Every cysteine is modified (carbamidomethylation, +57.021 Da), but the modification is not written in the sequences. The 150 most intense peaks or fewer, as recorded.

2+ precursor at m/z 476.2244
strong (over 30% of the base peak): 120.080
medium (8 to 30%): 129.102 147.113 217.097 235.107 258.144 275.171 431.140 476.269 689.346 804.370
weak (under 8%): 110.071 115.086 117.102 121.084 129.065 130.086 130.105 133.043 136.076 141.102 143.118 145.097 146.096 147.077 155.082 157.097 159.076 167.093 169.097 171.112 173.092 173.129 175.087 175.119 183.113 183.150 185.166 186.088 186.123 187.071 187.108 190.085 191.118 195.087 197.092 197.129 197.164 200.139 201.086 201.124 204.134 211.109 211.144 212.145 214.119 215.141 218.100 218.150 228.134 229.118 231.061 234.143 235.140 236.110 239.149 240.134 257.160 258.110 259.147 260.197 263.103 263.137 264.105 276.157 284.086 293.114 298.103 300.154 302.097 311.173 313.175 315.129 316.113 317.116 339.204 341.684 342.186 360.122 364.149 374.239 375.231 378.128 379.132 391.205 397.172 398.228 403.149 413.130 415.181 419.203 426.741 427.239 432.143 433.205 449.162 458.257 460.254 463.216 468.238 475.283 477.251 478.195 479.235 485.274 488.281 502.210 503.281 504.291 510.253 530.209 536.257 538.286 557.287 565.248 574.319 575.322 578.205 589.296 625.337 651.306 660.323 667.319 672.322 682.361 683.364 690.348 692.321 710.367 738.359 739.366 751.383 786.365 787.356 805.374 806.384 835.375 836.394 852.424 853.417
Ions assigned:
* 120.080 = imm F
* 129.102 = y1-H2O
* 804.370 = y7
* 235.107 = a2
* 689.346 = y6
* 258.144 = y2-NH3
* 147.113 = y1
* 275.171 = y2
* 431.140 = internal DDAE
* 316.113 = internal DAE
* 374.239 = y3
* 121.084 = imm F isotope
* 257.160 = y2-H2O
* 263.103 = b2
* 805.374 = y7 isotope
* 130.086 = y1-NH3
* 574.319 = y5
* 201.086 = internal AE
* 378.128 = b3
* 690.348 = y6 isotope
* 228.134 = internal VQ
* 503.281 = y4
* 302.097 = internal DDA
* 187.071 = internal DA
* 415.181 = internal DAEV
* 259.147 = y2-NH3 isotope
* 485.274 = y4-H2O
* 786.365 = y7-H2O
* 672.322 = y6-NH3
* 201.124 = internal EV-CO
* 236.110 = a2 isotope
* 159.076 = internal DA-CO
* 575.322 = y5 isotope
* 231.061 = internal DD
* 317.116 = internal DAE isotope
* 432.143 = internal DDAE isotope
* 806.384 = y7 2nd isotope
* 379.132 = b3 isotope
* 173.092 = internal AE-CO
* 300.154 = internal AEV
* 211.109 = internal EV-H2O
* 130.105 = y1-H2O isotope
* 229.118 = internal EV
* 200.139 = internal VQ-CO
* 578.205 = b5
* 557.287 = y5-NH3
* 298.103 = internal DAE-H2O
* 449.162 = b4
* 264.105 = b2 isotope
* 360.122 = b3-H2O
Best hit: FDDAEVQK (0.99)
PTMs: none
Explained intensity: 70%
Bond coverage: 7 of 7
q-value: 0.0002
Order not shown by the fragments: none

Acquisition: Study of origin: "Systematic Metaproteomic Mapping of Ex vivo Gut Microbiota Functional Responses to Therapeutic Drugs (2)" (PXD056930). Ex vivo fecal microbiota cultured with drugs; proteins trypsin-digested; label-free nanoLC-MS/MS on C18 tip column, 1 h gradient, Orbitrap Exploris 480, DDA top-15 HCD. Experimental condition: organism: human gut metagenome; material: feces (ex vivo cultured gut microbiota). Proteins were digested with trypsin. Mass spectrometer: Orbitrap Exploris 480. Fragmentation method: HCD.